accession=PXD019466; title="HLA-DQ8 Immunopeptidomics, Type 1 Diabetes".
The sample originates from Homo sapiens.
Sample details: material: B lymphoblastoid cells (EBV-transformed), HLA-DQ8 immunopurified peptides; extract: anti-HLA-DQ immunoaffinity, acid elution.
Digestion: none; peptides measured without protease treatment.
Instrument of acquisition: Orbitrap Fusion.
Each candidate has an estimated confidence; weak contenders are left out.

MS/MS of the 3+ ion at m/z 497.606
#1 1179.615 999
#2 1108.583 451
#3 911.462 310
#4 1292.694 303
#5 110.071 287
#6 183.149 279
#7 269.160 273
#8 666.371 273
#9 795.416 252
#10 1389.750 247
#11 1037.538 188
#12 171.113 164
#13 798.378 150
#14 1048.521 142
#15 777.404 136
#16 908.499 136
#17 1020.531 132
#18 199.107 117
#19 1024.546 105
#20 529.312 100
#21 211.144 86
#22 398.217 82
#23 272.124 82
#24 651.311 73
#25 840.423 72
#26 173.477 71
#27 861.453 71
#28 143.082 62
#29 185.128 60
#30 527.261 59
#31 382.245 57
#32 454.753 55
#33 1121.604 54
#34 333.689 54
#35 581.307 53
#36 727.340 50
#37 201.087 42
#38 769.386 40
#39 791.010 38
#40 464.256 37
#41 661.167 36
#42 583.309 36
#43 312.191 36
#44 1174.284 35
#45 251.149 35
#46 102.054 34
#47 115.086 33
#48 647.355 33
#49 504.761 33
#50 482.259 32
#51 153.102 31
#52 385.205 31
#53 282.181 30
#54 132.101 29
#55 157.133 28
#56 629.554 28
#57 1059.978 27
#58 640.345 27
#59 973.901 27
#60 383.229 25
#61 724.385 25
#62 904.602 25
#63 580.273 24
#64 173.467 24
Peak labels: 132.10 -> y1 +I | 269.16 -> y2 +H | 382.25 -> y3 +I | 529.31 -> y4 +F | 666.37 -> y5 +H | 333.69 -> y5++ | 795.42 -> y6 +E | 908.50 -> y7 +I | 454.75 -> y7++ | 1037.54 -> y8 +E | 1108.58 -> y9 +A | 1179.62 -> y10 +A | 1292.69 -> y11 +I | 1389.75 -> y12 +P | 199.11 -> b2 +TP | 312.19 -> b3 +I | 383.23 -> b4 +A | 583.31 -> b6 +AE | 251.15 -> y2-H2O | 777.40 -> y6-H2O | 581.31 -> y10-H2O++ | 171.11 -> a2 | 115.09 -> int. AA-CO | 143.08 -> int. AA | 157.13 -> int. IA-CO | 183.15 -> int. PI-CO | 185.13 -> int. IA | 201.09 -> int. AE | 211.14 -> int. PI | 272.12 -> int. AAE | 282.18 -> int. PIA | 385.21 -> int. IAAE | 398.22 -> int. HFI | 482.26 -> int. PIAAE | 527.26 -> int. IEHF | 102.05 -> Imm-E | 110.07 -> Imm-H
Possible sequences:
  TPIAAEIEHFIHI: 0.75
  TPIAAEIEHFIHL: 0.25
The sequence fits with Ile and with Leu.
Measured neutral mass: 1489.796 Da